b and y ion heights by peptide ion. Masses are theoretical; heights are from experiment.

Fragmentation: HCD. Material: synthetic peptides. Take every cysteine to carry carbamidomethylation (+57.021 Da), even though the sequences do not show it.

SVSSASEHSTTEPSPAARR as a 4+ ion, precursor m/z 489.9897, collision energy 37
(175.12 43%) [y1]
(187.11 37%) [b2]
(274.14 3%) [b3]
(285.68 39%) [y5^2]
(329.19 7%) [y6^2]
(377.72 98%) [y7^2]
(402.26 4%) [y3]
(437.23 27%) [y12^3]
(442.24 7%) [y8^2]
(473.29 4%) [y4]
(492.76 10%) [y9^2]
(509.25 12%) [y14^3]
(532.93 13%) [y15^3]
(543.29 29%) [y10^2]
(561.94 11%) [y16^3]
(570.35 28%) [y5]
(586.80 100%) [y11^2]
(590.95 18%) [y17^3]
(655.33 62%) [y12^2]
(657.38 7%) [y6]
(719.86 14%) [y13^2]
(754.43 31%) [y7]
(763.37 40%) [y14^2]
(798.89 24%) [y15^2]
(842.41 7%) [y16^2]
(1085.57 4%) [y10]

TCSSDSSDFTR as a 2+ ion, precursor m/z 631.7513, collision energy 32
(175.12 6%) [y1]
(262.09 29%) [b2]
(276.17 2%) [y2]
(349.12 4%) [b3]
(423.24 16%) [y3]
(538.26 6%) [y4]
(551.18 1%) [b5]
(581.23 3%) [y10^2]
(625.29 9%) [y5]
(712.33 31%) [y6]
(827.35 18%) [y7]
(914.39 34%) [y8]
(1001.42 100%) [y9]
(1161.45 3%) [y10]

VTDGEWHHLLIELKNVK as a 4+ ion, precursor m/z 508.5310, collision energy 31
(147.11 40%) [y1]
(201.12 62%) [b2]
(246.18 6%) [y2]
(301.21 20%) [y5^2]
(360.22 37%) [y3]
(422.27 32%) [y7^2]
(478.81 20%) [y8^2]
(488.32 29%) [y4]
(510.64 18%) [y12^3]
(535.35 5%) [y9^2]
(572.66 70%) [y14^3]
(601.40 48%) [y5]
(603.88 31%) [y10^2]
(611.00 93%) [y15^3]
(644.68 78%) [y16^3]
(651.34 5%) [b11^2]
(672.41 40%) [y11^2]
(730.45 100%) [y6]
(765.45 43%) [y12^2]
(829.97 13%) [y13^2]
(843.53 85%) [y7]
(858.48 66%) [y14^2]
(916.00 33%) [y15^2]
(956.61 42%) [y8]
(1069.70 20%) [y9]
(1206.76 14%) [y10]

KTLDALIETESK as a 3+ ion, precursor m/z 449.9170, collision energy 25
(147.11 8%) [y1]
(234.14 19%) [y2]
(321.69 1%) [b6^2]
(343.23 2%) [b3]
(353.68 14%) [y6^2]
(363.19 5%) [y3]
(378.24 1%) [b7^2]
(458.26 8%) [b4]
(464.24 36%) [y4]
(529.30 61%) [b5]
(593.28 96%) [y5]
(642.38 100%) [b6]
(706.36 54%) [y6]
(755.47 10%) [b7]
(819.45 1%) [y7]
(884.51 2%) [b8]

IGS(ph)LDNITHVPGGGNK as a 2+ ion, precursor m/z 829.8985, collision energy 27
(147.11 2%) [y1]
(261.16 3%) [y2]
(318.18 2%) [y3]
(338.11 1%) [b3]
(375.20 3%) [y4]
(432.22 4%) [y5]
(529.27 100%) [y6]
(547.29 3%) [y11^2]
(566.22 5%) [b5]
(604.80 4%) [y12^2]
(628.34 14%) [y7]
(661.35 13%) [y13^2]
(744.85 7%) [y14^2]
(756.85 2%) [b15^2]
(765.40 11%) [y8]
(793.35 4%) [b7]
(866.45 23%) [y9]
(979.53 5%) [y10]
(1031.46 6%) [b9]
(1093.57 12%) [y11]
(1130.52 28%) [b10]
(1208.60 7%) [y12]
(1321.69 1%) [y13]

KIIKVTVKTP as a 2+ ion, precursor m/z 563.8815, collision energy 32
(116.07 78%) [y1]
(217.12 50%) [y2]
(242.19 13%) [b2]
(345.21 5%) [y3]
(355.27 10%) [b3]
(455.83 18%) [b8^2]
(483.37 7%) [b4]
(506.35 100%) [b9^2]
(582.43 10%) [b5]
(644.40 3%) [y6]
(683.48 7%) [b6]
(782.55 25%) [b7]
(885.58 7%) [y8]
(910.64 15%) [b8]
(1011.69 15%) [b9]

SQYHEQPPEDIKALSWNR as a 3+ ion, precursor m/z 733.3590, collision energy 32
(175.12 24%) [y1]
(216.10 31%) [b2]
(379.16 5%) [b3]
(437.75 26%) [y7^2]
(475.24 10%) [y3]
(484.22 2%) [b8^2]
(494.29 12%) [y8^2]
(516.22 17%) [b4]
(551.80 2%) [y9^2]
(562.27 31%) [y4]
(606.25 5%) [b10^2]
(645.26 26%) [b5]
(662.79 5%) [b11^2]
(664.85 12%) [y11^2]
(675.36 43%) [y5]
(713.38 67%) [y12^2]
(746.39 100%) [y6]
(762.36 7%) [b13^2]
(773.32 64%) [b6]
(841.93 5%) [y14^2]
(870.37 5%) [b7]
(874.49 36%) [y7]
(910.46 7%) [y15^2]
(987.57 12%) [y8]
(1096.47 2%) [b9]
(1102.60 10%) [y9]
(1211.50 19%) [b10]
(1324.58 7%) [b11]
(1328.70 7%) [y11]
(1425.75 12%) [y12]

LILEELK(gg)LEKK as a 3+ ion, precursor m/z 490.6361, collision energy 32
(147.11 11%) [y1]
(227.18 23%) [b2]
(275.21 15%) [y2]
(380.24 1%) [y5^2]
(404.25 6%) [y3]
(436.78 4%) [y6^2]
(469.30 2%) [b4]
(501.30 13%) [y7^2]
(517.33 13%) [y4]
(565.82 24%) [y8^2]
(598.34 4%) [b5]
(622.37 100%) [y9^2]
(678.91 17%) [y10^2]
(759.47 19%) [y5]
(872.56 17%) [y6]
(1001.60 28%) [y7]
(1130.64 18%) [y8]
(1243.73 2%) [y9]

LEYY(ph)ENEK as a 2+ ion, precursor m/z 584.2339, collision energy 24
(147.11 3%) [y1]
(243.13 46%) [b2]
(276.16 1%) [y2]
(390.20 2%) [y3]
(406.20 3%) [b3]
(463.17 23%) [y6^2]
(519.24 3%) [y4]
(527.69 6%) [y7^2]
(649.23 1%) [b4]
(762.27 15%) [y5]
(925.33 100%) [y6]
(1054.38 8%) [y7]